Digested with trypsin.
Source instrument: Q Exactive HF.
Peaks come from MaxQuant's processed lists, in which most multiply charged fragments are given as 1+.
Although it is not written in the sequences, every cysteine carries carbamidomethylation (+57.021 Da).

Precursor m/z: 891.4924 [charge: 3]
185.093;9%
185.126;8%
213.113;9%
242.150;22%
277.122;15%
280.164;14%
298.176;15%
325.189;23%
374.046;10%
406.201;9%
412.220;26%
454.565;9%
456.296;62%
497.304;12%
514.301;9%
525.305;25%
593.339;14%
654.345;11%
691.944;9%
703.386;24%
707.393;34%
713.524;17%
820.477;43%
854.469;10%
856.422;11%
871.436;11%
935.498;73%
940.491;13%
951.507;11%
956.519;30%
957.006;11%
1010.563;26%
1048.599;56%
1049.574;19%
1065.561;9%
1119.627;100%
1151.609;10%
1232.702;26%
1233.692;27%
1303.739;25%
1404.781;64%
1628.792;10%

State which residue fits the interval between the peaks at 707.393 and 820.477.
With a residue mass of 113.084, leucine or isoleucine (L/I) matches the gap of 113.084.

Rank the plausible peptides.
SPLNLESLLDSVTALALDLNHPALR
ID confidence: 99%

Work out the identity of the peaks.
1119.627 -> y10, 935.498 -> y8, 1404.781 -> y13, 456.296 -> y4, 1048.599 -> y9, 820.477 -> y7, 707.393 -> y6, 1232.702 -> y11, 412.220 -> b4, 525.305 -> b5, 1303.739 -> y12, 325.189 -> int. PLN, 298.176 -> b3, 280.164 -> b3-H2O, 654.345 -> b6, 1151.609 -> b11-H2O, 854.469 -> b8, 1065.561 -> b10-NH3, 185.093 -> b2, 185.126 -> int. AL

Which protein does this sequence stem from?
Rho-associated protein kinase 2 (rock2b, A0A8M9PP53), residues 25 to 49.

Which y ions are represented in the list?
y4, y6, y7, y8, y9, y10, y11, y12 and y13.

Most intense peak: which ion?
m/z 1119.627 = y10; the last 10 residues (ALDLNHPALR), charge 1+.